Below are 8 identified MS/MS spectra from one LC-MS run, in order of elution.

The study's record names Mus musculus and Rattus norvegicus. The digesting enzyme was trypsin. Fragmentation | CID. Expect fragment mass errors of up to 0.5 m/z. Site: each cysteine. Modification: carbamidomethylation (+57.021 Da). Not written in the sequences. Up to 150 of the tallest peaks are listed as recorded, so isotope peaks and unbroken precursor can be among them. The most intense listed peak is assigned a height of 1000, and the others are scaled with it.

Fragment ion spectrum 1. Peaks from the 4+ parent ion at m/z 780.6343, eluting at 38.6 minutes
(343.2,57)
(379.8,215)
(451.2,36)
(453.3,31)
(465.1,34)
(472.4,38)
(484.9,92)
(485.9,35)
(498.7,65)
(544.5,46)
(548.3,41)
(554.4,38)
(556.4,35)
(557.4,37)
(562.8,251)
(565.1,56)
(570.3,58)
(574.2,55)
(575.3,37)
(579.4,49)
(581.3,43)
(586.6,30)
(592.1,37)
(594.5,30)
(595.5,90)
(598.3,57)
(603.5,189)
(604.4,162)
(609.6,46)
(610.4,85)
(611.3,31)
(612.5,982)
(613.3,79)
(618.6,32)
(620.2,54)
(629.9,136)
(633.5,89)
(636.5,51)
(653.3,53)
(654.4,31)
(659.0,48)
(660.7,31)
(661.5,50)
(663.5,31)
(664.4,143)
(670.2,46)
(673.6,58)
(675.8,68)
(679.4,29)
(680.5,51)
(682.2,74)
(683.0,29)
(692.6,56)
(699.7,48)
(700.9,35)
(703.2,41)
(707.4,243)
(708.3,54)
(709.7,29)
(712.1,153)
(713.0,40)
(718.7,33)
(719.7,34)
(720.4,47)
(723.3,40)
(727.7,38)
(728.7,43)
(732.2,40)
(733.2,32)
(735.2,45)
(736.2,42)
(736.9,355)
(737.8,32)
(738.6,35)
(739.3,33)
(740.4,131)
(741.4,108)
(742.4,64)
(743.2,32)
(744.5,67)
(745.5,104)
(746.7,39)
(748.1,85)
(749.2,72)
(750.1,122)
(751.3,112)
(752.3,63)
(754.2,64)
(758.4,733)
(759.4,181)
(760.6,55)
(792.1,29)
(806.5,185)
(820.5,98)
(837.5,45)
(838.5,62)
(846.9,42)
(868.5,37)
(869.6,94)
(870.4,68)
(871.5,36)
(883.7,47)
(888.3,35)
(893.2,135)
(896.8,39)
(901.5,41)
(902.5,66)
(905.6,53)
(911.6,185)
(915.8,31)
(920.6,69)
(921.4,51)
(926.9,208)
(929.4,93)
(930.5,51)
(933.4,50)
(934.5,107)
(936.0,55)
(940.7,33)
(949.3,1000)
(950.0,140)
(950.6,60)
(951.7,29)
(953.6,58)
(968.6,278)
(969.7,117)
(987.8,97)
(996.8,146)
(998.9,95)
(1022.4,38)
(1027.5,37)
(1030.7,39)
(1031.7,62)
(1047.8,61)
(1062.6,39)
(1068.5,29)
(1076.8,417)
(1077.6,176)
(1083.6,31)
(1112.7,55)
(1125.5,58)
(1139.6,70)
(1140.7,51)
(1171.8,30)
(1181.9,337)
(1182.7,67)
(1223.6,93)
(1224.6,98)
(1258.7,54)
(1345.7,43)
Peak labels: y8^2 at 379.8, y10^2 at 484.9, b10^2 at 562.8, b11^2 at 612.5, y7 at 661.5, b7 at 740.4, y8 at 758.4, y8 isotope at 759.4, b8 at 868.5, y18^2 at 949.3, y10 at 968.6, y10 isotope at 969.7, b18-H2O^2 at 987.8, b18^2 at 996.8, y19^2 at 998.9, b19^2 at 1076.8, b21^2 at 1181.9, b11 at 1223.6
Best candidate: HVSSNQSQQQVPEKPETSCPLPSGSLAAR
Match confidence: 99%
Close rivals: n/a
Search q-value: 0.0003
Protein match: Junctional cadherin 5-associated protein (Jcad, Q5DTX6)
Protein positions: 368-396
Observed mass: 3118.508 Da

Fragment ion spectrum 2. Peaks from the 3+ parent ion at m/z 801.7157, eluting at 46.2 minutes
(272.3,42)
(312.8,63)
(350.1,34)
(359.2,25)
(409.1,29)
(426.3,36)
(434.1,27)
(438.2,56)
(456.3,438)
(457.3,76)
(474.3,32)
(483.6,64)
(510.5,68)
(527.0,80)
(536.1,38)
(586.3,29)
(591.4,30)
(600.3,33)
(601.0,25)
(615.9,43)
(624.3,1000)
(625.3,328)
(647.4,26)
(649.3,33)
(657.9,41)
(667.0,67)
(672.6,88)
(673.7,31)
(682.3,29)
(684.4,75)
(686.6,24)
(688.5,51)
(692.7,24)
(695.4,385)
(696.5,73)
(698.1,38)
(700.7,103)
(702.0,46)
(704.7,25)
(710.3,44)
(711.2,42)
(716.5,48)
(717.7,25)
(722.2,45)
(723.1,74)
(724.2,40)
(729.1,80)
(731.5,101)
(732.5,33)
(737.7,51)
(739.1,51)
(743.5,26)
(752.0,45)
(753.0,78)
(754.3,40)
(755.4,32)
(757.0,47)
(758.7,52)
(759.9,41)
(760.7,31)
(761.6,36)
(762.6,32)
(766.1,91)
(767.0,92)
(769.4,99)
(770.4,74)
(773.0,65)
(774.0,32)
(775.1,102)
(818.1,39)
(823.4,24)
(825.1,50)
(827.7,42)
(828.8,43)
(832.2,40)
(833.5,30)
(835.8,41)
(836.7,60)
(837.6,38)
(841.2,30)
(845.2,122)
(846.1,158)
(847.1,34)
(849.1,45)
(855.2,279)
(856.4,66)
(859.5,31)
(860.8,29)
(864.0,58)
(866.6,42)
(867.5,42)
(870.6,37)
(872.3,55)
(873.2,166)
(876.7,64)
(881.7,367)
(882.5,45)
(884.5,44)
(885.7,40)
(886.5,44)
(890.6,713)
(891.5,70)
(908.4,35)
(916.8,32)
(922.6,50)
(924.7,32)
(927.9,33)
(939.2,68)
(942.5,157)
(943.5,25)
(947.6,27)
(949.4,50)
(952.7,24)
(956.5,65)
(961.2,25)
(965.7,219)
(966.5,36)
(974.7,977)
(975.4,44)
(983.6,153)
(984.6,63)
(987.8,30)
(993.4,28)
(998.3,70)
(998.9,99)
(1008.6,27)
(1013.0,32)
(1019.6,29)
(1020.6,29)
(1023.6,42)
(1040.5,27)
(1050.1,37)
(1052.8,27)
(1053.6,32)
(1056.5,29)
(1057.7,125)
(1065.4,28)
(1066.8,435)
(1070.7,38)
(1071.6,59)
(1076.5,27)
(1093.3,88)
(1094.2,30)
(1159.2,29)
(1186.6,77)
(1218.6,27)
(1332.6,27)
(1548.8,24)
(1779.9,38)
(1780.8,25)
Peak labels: y2 at 272.3, y3 at 359.2, y4 at 456.3, y4 isotope at 457.3, y5 or b10-H2O^2 at 527.0, y6 at 624.3, y6 isotope at 625.3, b6 at 684.4, y7 at 695.4, y7 isotope at 696.5, b13^2 at 731.5, b14-H2O^2 at 766.1, a7 at 769.4, b14^2 at 775.1, b15-H2O^2 at 846.1, b15^2 or y8 at 855.2, b16-H2O^2 at 881.7, b8 at 884.5, b16^2 at 890.6, y9 at 942.5, y9 isotope at 943.5, b18-H2O^2 or b9-H2O at 965.7, b18^2 at 974.7, b9 at 983.6, b9 isotope at 984.6, b20-H2O^2 at 1057.7, b20^2 at 1066.8, b10 at 1070.7, y11 at 1186.6, b12 at 1332.6, b14 at 1548.8, b16 at 1779.9, b16 isotope at 1780.8
Best candidate: RSPNTQLSVSFDESCAPAPSPR
Match confidence: 99%
Close rivals: n/a
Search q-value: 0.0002
Observed mass: 2402.125 Da

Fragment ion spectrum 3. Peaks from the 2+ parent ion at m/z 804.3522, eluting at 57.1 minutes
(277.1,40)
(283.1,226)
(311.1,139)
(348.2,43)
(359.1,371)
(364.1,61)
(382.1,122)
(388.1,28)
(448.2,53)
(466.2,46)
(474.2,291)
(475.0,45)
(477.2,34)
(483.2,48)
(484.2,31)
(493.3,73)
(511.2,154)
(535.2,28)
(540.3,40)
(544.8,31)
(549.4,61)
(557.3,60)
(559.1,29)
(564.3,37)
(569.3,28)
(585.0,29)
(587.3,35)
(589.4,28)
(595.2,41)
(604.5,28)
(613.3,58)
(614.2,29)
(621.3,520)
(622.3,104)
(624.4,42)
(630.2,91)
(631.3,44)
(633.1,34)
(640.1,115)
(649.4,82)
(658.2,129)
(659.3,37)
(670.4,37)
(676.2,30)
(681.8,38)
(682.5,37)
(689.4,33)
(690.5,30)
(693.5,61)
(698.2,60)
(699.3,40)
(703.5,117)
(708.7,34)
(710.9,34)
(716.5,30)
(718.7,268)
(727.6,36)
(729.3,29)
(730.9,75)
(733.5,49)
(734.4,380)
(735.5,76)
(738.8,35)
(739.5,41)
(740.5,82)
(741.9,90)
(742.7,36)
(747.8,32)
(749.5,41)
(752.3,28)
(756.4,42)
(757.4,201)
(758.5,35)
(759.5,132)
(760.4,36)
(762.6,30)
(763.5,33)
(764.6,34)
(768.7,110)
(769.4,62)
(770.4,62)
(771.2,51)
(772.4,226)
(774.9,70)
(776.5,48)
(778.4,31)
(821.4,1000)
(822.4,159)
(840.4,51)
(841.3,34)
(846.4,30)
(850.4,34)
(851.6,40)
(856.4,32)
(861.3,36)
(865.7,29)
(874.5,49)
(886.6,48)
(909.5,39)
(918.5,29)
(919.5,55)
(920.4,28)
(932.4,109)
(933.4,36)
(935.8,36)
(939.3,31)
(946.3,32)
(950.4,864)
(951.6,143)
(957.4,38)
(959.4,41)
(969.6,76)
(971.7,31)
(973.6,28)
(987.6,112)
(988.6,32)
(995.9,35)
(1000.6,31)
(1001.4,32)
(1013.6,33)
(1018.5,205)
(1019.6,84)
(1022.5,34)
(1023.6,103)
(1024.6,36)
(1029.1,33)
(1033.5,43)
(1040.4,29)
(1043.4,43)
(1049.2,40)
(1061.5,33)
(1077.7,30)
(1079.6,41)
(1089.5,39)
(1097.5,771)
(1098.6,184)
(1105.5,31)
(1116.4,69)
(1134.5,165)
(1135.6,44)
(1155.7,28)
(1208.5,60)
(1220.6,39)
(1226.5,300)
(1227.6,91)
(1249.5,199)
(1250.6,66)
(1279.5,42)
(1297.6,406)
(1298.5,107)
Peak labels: a2 at 283.1, b2 at 311.1, y3 at 359.1, b3-H2O at 364.1, b3 at 382.1, y4 at 474.2, y4 isotope at 475.0, a4 at 483.2, b4-H2O at 493.3, b4 at 511.2, y5 at 621.3, y5 isotope at 622.3, a5 at 630.2, y11^2 at 649.4, b5 at 658.2, b5 isotope at 659.3, y6 at 734.4, y6 isotope at 735.5, y7 at 821.4, y7 isotope at 822.4, b7-H2O at 856.4, y8-H2O at 932.4, y8 at 950.4, y8 isotope at 951.6, y9 at 1097.5, y9 isotope at 1098.6, b9-H2O at 1116.4, b9 at 1134.5, b9 isotope at 1135.6, y10-H2O at 1208.5, y10 at 1226.5, y10 isotope at 1227.6, b10 at 1249.5, b10 isotope at 1250.6, y11 at 1297.6, y11 isotope at 1298.5
Best candidate: FYAEFESLM[Oxidation]DPSR
Match confidence: 99%
Close rivals: n/a
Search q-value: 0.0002
Observed mass: 1606.690 Da

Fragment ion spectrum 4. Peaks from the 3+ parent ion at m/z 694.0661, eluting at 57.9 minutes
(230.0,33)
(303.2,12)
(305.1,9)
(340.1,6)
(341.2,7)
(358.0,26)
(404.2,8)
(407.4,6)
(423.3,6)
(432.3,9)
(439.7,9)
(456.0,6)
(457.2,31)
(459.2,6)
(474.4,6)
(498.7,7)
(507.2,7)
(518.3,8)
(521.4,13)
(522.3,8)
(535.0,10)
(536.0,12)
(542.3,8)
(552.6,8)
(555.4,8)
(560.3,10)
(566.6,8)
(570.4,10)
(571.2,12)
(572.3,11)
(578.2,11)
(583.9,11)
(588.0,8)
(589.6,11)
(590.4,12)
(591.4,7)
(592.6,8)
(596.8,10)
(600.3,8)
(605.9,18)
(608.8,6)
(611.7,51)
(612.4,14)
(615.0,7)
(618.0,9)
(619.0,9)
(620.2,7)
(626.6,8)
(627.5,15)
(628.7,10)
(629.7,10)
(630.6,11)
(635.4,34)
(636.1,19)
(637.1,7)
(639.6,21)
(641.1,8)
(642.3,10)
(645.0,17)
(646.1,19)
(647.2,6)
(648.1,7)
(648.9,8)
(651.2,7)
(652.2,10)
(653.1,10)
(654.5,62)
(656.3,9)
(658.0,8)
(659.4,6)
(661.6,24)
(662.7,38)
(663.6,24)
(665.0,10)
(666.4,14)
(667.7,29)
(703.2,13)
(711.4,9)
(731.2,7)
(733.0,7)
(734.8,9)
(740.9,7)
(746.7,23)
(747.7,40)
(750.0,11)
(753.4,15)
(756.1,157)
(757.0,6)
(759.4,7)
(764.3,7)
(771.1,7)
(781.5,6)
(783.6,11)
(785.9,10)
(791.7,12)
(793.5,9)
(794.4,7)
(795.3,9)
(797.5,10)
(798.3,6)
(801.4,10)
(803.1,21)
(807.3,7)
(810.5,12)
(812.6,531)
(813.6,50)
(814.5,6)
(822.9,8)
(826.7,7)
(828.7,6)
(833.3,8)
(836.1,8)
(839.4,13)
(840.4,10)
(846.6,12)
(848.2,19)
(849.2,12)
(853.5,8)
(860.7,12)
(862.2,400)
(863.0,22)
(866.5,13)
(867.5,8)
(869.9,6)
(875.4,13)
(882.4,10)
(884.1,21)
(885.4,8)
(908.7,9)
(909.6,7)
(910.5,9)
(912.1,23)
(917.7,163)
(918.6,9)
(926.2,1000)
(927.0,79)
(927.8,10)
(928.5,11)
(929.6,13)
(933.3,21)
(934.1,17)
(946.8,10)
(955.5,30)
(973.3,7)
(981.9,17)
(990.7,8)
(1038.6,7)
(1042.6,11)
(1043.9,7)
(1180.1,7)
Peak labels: b2 at 230.0, b3 at 358.0, b4 at 457.2, y10^2 at 635.4, y12^2 at 756.1, y13^2 at 812.6, y14^2 at 862.2, y15^2 at 926.2
Best candidate: TQQVLQLQVLQLQQEKR
Match confidence: 99%
Close rivals: n/a
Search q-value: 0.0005
Observed mass: 2079.176 Da

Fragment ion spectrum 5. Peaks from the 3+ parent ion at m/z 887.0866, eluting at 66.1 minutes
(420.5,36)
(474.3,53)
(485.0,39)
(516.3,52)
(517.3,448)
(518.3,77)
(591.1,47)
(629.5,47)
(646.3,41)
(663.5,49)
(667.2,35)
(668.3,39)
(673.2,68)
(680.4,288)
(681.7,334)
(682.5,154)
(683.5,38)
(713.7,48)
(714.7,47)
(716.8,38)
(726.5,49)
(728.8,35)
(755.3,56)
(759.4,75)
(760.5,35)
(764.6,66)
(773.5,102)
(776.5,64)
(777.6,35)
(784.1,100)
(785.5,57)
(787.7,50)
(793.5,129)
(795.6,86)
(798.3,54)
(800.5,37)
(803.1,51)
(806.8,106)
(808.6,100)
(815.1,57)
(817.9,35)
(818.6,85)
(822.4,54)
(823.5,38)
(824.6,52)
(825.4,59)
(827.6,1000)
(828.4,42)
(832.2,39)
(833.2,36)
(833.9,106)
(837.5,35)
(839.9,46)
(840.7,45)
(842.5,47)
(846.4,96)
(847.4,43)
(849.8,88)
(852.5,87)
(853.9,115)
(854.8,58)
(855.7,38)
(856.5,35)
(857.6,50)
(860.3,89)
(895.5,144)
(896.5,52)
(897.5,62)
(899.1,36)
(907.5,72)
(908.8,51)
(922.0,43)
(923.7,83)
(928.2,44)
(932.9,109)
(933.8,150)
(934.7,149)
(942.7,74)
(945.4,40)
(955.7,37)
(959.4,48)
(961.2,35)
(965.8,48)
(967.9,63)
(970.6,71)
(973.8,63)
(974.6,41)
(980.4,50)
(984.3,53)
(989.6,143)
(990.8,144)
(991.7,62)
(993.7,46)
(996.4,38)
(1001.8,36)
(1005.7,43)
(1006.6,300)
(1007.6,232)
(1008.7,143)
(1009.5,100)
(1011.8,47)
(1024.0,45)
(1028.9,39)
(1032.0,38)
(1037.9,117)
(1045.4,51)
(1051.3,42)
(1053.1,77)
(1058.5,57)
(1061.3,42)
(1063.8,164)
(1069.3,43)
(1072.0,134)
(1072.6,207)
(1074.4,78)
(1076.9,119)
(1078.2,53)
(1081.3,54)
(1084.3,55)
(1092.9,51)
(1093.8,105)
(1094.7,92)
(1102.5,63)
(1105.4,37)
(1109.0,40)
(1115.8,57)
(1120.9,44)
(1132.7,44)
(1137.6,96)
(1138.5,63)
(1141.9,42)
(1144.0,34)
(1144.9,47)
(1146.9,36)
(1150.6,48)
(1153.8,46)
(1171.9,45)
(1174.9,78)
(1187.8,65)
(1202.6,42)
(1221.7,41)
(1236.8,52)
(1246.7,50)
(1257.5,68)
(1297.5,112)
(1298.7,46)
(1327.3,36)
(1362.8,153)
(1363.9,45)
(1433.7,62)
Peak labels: y4 at 517.3, y4 isotope at 518.3, b5 or y5 at 680.4, y11^2 at 681.7, y13^2 at 784.1, b6 at 793.5, y14-H2O^2 at 818.6, y14^2 at 827.6, y7 at 895.5, y7 isotope at 896.5, b7 at 907.5, y16^2 at 933.8, b8-NH3 at 989.6, y17^2 or b17^2 at 990.8, b8 at 1006.6, b8 isotope at 1007.6, b18^2 at 1072.0, y9 at 1137.6, y9 isotope at 1138.5, b10 at 1150.6, b11 at 1297.5, b11 isotope at 1298.7, y11 at 1362.8, y11 isotope at 1363.9
Best candidate: FQEQFLNVSGM[Oxidation]PQELSQYPCLK
Match confidence: 99%
Close rivals: n/a
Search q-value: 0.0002
Observed mass: 2658.238 Da

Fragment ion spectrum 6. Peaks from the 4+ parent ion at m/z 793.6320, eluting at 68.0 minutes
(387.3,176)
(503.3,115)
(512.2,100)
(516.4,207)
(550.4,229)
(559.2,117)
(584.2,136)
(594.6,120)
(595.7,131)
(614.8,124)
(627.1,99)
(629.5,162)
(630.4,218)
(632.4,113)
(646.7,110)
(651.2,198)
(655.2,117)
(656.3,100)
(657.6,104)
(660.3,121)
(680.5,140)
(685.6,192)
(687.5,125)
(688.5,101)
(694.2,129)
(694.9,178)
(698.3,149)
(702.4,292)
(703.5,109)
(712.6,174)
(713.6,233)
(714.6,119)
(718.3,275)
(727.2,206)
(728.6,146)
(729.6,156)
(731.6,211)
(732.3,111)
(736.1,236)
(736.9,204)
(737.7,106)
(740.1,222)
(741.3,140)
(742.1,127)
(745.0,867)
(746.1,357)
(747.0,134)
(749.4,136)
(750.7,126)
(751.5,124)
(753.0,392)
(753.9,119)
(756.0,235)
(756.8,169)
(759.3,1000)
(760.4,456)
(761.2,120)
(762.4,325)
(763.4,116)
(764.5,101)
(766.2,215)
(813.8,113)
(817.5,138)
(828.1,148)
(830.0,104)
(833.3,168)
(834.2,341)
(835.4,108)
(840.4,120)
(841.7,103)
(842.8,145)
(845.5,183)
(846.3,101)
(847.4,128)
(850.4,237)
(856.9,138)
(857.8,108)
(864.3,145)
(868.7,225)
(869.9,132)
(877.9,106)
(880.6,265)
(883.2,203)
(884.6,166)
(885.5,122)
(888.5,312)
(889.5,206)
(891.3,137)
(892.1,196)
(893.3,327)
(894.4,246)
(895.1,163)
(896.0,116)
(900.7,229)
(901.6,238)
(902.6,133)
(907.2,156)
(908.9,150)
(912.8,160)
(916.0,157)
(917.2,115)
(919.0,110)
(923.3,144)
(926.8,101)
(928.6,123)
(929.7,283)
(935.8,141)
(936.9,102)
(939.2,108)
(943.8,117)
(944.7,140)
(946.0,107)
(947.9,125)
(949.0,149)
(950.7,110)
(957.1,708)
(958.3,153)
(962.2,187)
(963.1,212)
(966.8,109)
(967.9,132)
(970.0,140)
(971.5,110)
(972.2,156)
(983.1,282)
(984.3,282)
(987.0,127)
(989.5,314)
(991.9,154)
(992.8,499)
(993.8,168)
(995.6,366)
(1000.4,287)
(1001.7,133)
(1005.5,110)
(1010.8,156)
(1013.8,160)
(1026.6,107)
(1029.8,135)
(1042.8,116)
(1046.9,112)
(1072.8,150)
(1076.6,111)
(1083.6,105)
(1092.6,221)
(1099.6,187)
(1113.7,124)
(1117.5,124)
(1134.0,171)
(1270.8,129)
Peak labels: y3 at 387.3, y4 at 516.4, b6 at 660.3, y6 at 702.4, y6 isotope at 703.5, b14^2 at 745.0, y7 at 759.3, y7 isotope at 760.4, y8 at 888.5, y8 isotope at 889.5, y17^2 at 893.3, b18^2 at 957.1, y9 at 989.5, b19^2 at 992.8, y10 at 1117.5
Best candidate: GLDPNYHDSDSGETPLTLAAQTEGSVEVIR
Match confidence: 99%
Close rivals: n/a
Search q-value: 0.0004
Observed mass: 3170.499 Da

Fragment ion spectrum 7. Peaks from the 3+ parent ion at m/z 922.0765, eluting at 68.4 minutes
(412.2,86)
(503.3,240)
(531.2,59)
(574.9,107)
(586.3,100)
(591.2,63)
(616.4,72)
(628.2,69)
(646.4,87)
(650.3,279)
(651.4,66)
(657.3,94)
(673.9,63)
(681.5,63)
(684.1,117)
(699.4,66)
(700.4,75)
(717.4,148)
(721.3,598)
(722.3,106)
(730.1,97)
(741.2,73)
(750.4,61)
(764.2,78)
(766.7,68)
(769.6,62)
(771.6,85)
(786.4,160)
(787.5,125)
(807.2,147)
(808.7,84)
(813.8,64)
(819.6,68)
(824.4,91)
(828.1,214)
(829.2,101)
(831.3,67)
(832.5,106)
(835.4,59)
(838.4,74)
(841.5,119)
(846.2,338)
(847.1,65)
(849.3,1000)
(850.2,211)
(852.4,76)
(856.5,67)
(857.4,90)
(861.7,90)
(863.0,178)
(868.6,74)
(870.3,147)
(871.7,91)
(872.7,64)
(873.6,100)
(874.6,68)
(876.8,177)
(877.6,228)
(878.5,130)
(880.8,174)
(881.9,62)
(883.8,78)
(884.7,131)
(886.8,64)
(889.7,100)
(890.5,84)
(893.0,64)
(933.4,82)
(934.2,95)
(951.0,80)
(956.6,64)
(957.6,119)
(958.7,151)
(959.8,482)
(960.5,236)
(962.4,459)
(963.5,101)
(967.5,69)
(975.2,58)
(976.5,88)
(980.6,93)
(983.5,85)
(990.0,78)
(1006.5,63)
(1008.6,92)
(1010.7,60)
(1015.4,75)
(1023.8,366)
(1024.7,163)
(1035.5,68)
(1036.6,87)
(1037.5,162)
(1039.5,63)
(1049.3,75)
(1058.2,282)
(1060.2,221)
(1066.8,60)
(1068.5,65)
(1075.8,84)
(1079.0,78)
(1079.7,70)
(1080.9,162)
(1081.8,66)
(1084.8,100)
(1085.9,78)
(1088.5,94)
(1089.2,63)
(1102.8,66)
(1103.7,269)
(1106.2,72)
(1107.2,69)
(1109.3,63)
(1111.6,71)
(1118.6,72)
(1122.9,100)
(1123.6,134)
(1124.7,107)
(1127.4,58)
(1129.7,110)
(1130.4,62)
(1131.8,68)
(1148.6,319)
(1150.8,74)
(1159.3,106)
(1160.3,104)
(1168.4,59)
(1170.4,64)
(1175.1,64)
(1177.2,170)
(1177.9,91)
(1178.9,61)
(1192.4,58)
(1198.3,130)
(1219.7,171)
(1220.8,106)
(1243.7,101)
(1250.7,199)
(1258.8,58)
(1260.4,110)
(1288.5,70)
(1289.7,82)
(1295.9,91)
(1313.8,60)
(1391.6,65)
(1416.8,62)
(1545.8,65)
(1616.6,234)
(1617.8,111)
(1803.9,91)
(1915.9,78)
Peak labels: b3 at 412.2, y5 at 503.3, a4 at 531.2, y10^2 at 574.9, b5 at 646.4, y6 at 650.3, y6 isotope at 651.4, b6 at 717.4, y7 at 721.3, y7 isotope at 722.3, b14^2 at 808.7, y8-H2O at 831.3, b7 at 846.2, b7 isotope at 847.1, y8 at 849.3, y8 isotope at 850.2, b8 at 933.4, y17-H2O^2 at 951.0, b16^2 at 958.7, y17^2 at 959.8, y9 at 962.4, y9 isotope at 963.5, b18^2 at 1058.2, y19^2 at 1060.2, y20^2 at 1103.7, y10 at 1148.6, y21^2 at 1177.2, y11 at 1219.7, y11 isotope at 1220.8, y22^2 at 1250.7, b11 at 1288.5, b23^2 at 1295.9, b13 at 1545.8, b14 at 1616.6, b14 isotope at 1617.8, b16 at 1915.9
Best candidate: TYFFSAESPEEQEAWIQAM[Oxidation]GEAAR
Match confidence: 99%
Close rivals: n/a
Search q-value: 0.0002
Protein match: Pleckstrin homology domain-containing family A member 6 (Plekha6, Q7TQG1)
Protein positions: 135-158
Observed mass: 2763.208 Da

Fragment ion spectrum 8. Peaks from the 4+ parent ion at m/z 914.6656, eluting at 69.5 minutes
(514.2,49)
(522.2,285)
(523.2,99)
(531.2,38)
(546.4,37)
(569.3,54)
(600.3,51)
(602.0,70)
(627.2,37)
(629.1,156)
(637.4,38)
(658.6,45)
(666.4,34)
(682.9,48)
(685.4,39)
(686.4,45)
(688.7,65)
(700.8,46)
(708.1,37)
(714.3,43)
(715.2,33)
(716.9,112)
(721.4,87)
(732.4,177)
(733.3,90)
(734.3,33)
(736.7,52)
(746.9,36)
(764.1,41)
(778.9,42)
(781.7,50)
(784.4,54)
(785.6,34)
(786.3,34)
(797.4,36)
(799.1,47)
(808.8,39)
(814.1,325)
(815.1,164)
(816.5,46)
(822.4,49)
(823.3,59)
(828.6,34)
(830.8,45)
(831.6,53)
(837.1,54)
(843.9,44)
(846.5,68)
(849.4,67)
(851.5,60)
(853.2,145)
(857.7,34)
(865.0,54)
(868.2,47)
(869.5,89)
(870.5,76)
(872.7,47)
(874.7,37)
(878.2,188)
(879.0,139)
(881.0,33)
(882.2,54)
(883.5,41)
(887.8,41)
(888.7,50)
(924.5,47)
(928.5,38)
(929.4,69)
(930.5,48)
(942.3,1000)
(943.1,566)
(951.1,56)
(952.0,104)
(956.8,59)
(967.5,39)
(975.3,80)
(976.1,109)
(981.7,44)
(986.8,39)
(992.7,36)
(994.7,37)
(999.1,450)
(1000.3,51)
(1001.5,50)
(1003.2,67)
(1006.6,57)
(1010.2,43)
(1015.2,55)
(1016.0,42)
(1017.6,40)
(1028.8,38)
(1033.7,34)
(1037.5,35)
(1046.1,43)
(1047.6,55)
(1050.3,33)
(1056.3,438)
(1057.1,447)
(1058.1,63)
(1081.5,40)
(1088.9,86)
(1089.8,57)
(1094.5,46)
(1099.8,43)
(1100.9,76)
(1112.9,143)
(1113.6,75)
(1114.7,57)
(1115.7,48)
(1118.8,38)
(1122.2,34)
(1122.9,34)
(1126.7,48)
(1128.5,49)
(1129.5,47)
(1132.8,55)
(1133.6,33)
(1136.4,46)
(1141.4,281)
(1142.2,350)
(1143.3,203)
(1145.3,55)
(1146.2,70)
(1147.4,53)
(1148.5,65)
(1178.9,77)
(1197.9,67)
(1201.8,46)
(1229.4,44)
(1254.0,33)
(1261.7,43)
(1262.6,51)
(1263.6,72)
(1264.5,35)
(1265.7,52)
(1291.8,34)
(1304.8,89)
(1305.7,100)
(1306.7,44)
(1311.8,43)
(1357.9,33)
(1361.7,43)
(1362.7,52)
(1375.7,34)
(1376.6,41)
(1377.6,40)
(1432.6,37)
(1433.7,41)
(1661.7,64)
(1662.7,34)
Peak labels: y4 at 522.2, y4 isotope at 523.2, y10^2 at 629.1, y5 at 637.4, b13^2 at 716.9, b6 at 732.4, b6 isotope at 733.3, y14^2 at 814.1, y15^2 or b16-H2O^2 at 878.2, y17^2 at 942.3, b8 at 975.3, y19^2 at 1056.3, y20^2 at 1112.9, y21^2 at 1141.4, b11 at 1262.6, b12 at 1375.7, b13 at 1432.6, b13 isotope at 1433.7
Best candidate: TEPM[Oxidation]AWNETADLGLDIGAQGEALGYRQDDPSYR
Match confidence: 90%
Close rivals: n/a
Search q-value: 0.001
Observed mass: 3654.633 Da